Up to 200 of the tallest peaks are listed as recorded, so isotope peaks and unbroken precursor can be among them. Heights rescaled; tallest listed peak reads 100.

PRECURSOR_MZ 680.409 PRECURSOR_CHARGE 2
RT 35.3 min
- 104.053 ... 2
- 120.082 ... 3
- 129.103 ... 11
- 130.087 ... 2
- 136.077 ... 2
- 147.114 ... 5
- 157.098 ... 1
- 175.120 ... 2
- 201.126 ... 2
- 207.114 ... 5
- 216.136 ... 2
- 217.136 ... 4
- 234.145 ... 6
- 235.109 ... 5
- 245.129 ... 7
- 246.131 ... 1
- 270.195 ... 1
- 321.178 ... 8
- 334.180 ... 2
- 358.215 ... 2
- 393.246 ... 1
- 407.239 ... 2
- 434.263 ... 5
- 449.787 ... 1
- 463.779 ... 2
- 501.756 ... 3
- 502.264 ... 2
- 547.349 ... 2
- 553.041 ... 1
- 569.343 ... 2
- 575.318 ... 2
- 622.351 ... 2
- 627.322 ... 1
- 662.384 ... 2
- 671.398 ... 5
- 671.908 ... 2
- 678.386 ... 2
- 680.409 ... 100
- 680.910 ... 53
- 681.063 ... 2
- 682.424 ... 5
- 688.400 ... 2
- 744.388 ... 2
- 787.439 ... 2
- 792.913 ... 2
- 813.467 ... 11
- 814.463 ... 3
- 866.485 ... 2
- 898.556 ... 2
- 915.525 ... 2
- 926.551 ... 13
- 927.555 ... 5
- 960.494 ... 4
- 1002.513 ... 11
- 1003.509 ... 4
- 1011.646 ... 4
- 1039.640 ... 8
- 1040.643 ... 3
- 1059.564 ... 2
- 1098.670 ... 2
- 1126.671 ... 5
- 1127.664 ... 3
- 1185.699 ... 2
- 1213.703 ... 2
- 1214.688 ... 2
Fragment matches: y1 147.114, y2 234.145, y3 321.178, y4 434.263, y5 547.349, y6 678.386, b2 270.195, b5 569.343, b6 682.424, b7 813.467, b7++ 407.239, b8 926.551, b8++ 463.779, b9 1039.640, b10 1126.671, b11 1213.703, y1-H2O 129.103, y1-NH3 130.087, y2-H2O 216.136, a8 898.556, a9 1011.646, a10 1098.670, precursor-H2O++ 671.398, precursor++ 680.409, int LS 201.126, int LLM 358.215, imm M 104.053, precursor++ iso1 680.910, b8 iso1 927.555, b9 iso1 1040.643
Sequence: IRDALLMLLSSK, confident, 99%
Calculated mass: 1358.7956 Da; Bonds covered: 8 of 11; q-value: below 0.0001; From protein: Flagellar protein FliL (C3Y92_19880, A0A4P6HQG8)

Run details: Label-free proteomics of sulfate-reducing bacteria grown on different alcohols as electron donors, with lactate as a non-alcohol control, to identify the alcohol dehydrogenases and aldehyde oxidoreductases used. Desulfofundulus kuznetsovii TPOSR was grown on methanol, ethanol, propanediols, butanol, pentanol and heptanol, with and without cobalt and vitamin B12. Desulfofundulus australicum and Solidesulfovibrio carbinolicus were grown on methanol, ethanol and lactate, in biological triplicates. Conditions of this sample: material: cells; genotype: wild type; treatment: electron donor: ethanol; dose: 20 mM; medium: sulfate basal medium with cobalt and vitamin B12; time: mid-exponential phase. The enzyme used for digestion was trypsin. The instrument in this experiment was Orbitrap Exploris 480; ions were fragmented by HCD.